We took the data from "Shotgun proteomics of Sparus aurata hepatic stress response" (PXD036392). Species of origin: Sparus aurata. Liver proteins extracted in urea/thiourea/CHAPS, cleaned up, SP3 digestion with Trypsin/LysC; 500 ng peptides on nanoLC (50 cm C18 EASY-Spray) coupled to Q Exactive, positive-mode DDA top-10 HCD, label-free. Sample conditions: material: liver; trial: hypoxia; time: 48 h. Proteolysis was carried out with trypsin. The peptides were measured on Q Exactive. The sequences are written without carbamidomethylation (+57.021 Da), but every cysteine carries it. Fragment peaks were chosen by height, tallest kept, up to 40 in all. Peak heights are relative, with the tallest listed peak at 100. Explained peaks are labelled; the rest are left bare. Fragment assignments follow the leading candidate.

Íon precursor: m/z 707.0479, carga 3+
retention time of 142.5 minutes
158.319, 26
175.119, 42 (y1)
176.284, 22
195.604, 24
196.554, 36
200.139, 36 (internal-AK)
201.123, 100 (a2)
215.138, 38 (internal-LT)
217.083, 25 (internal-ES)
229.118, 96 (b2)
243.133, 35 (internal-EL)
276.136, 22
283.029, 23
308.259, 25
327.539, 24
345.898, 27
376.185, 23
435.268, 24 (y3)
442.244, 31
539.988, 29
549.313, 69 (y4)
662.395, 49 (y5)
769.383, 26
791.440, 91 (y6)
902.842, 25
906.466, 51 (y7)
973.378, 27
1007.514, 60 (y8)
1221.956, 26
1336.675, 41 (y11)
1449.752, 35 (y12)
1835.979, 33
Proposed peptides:
  VELEAKLESLTDEINFLR (confidence 99%)
Chemical formula: C94H155N23O32
Theoretical neutral mass: 2118.1208 Da
Mass error: +0.5 ppm
Share of listed intensity explained: 64%
Bonds covered: 10 of 17
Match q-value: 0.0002
Precursor neutral mass: 2118.122 Da
Order not fixed by the main ion series: V1-E2, L3-K6, E8-L10, F16-L17